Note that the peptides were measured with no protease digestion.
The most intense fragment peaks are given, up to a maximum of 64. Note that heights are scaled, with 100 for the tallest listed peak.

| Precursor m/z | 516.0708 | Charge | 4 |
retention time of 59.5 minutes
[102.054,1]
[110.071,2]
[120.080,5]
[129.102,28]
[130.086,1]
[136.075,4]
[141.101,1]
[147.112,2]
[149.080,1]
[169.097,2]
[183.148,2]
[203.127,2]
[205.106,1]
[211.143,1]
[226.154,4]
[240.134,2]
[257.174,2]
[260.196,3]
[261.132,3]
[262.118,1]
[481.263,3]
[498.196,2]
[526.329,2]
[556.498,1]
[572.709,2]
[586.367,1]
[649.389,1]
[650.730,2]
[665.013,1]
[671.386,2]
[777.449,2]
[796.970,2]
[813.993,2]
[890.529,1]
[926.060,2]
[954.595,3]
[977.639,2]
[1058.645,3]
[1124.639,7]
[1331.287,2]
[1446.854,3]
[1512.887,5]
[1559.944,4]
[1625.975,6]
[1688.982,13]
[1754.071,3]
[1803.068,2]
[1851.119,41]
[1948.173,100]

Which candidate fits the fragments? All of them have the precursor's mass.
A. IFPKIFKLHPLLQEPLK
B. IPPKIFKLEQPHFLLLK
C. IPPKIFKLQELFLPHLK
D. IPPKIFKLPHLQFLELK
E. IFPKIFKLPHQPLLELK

Choice D, IPPKIFKLPHLQFLELK.

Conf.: 99%
Marked peaks:
m/z 1948.173: y16
m/z 1851.119: y15
m/z 129.102: y1-H2O
m/z 1124.639: y9
m/z 1625.975: y13
m/z 1512.887: y12
m/z 120.080: F immonium
m/z 226.154: internal-PK
m/z 1559.944: b13
m/z 260.196: y2
m/z 1754.071: y14
m/z 110.071: H immonium
m/z 147.112: y1
m/z 926.060: y15(2+)
m/z 777.449: y6
m/z 183.148: a2
m/z 102.054: E immonium
m/z 130.086: y1-NH3
m/z 211.143: b2
m/z 890.529: y7
m/z 649.389: y5
m/z 586.367: b10(2+)